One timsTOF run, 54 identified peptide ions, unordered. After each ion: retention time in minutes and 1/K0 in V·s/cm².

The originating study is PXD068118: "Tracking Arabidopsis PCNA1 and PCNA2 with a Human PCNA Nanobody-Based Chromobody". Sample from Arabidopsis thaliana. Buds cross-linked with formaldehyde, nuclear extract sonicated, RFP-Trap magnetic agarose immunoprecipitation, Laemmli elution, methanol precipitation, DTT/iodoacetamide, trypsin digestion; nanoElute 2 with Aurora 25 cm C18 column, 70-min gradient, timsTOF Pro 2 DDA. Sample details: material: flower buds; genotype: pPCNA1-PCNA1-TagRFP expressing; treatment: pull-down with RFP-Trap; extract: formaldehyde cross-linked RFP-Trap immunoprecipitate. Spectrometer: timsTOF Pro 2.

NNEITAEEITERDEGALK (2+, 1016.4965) RT 33.0 min; 1/K0 = 1.191
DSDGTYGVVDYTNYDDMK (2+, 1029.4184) RT 42.4 min; 1/K0 = 1.158
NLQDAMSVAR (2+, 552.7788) RT 27.0 min; 1/K0 = 0.847
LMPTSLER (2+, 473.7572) RT 26.1 min; 1/K0 = 0.826
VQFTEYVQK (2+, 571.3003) RT 29.3 min; 1/K0 = 0.874
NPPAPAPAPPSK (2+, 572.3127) RT 14.2 min; 1/K0 = 0.883
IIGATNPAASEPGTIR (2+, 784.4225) RT 28.2 min; 1/K0 = 1.008
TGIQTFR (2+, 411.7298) RT 21.0 min; 1/K0 = 0.760
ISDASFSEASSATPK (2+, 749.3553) RT 23.0 min; 1/K0 = 1.007
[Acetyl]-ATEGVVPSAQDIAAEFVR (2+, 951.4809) RT 75.4 min; 1/K0 = 1.106
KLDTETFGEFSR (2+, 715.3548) RT 34.2 min; 1/K0 = 0.977
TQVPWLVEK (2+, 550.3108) RT 48.0 min; 1/K0 = 0.856
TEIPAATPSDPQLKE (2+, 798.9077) RT 30.3 min; 1/K0 = 1.025
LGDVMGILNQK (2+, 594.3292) RT 52.8 min; 1/K0 = 0.906
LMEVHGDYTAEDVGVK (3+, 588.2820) RT 30.5 min; 1/K0 = 0.810
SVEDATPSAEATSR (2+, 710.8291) RT 13.4 min; 1/K0 = 0.956
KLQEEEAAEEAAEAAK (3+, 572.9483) RT 22.6 min; 1/K0 = 0.852
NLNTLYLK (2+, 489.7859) RT 36.1 min; 1/K0 = 0.831
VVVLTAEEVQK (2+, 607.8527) RT 30.2 min; 1/K0 = 0.909
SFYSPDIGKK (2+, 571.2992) RT 22.1 min; 1/K0 = 0.882
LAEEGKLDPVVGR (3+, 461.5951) RT 24.9 min; 1/K0 = 0.771
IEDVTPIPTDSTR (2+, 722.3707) RT 30.4 min; 1/K0 = 0.965
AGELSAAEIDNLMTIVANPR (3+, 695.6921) RT 76.1 min; 1/K0 = 0.946
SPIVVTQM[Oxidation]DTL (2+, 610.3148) RT 43.9 min; 1/K0 = 0.892
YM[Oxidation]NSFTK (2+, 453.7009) RT 17.6 min; 1/K0 = 0.801
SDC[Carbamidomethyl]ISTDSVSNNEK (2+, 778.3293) RT 13.9 min; 1/K0 = 0.983
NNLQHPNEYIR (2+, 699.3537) RT 17.0 min; 1/K0 = 0.938
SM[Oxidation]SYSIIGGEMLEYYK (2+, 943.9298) RT 64.8 min; 1/K0 = 1.124
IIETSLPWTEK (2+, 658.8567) RT 51.5 min; 1/K0 = 0.932
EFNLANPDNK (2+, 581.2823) RT 26.1 min; 1/K0 = 0.873
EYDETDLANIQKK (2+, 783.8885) RT 22.7 min; 1/K0 = 1.064
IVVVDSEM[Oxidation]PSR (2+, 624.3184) RT 20.1 min; 1/K0 = 0.889
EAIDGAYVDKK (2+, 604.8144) RT 14.8 min; 1/K0 = 0.918
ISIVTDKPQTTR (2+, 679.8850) RT 18.4 min; 1/K0 = 0.994
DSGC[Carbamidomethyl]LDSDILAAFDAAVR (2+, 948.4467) RT 77.5 min; 1/K0 = 1.121
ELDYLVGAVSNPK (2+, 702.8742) RT 48.2 min; 1/K0 = 1.027
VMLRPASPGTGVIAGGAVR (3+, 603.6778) RT 37.4 min; 1/K0 = 0.840
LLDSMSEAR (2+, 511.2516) RT 21.7 min; 1/K0 = 0.844
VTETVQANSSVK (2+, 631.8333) RT 13.0 min; 1/K0 = 0.912
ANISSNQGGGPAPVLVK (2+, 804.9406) RT 29.7 min; 1/K0 = 1.031
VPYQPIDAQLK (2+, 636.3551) RT 35.0 min; 1/K0 = 0.951
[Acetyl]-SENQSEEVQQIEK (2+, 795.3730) RT 20.9 min; 1/K0 = 1.015
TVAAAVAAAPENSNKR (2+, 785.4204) RT 14.8 min; 1/K0 = 1.097
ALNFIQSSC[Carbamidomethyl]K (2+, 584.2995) RT 30.7 min; 1/K0 = 0.887
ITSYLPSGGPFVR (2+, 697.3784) RT 52.7 min; 1/K0 = 0.966
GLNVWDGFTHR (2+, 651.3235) RT 48.8 min; 1/K0 = 0.949
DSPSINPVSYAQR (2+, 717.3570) RT 33.3 min; 1/K0 = 0.987
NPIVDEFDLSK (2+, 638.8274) RT 51.0 min; 1/K0 = 0.914
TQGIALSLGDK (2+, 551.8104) RT 36.9 min; 1/K0 = 0.861
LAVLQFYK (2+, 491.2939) RT 54.0 min; 1/K0 = 0.845
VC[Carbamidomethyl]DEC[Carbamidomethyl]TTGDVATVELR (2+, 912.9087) RT 32.1 min; 1/K0 = 1.074
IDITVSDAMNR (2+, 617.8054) RT 37.3 min; 1/K0 = 0.914
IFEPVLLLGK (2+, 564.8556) RT 72.0 min; 1/K0 = 0.879
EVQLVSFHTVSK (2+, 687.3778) RT 37.0 min; 1/K0 = 0.983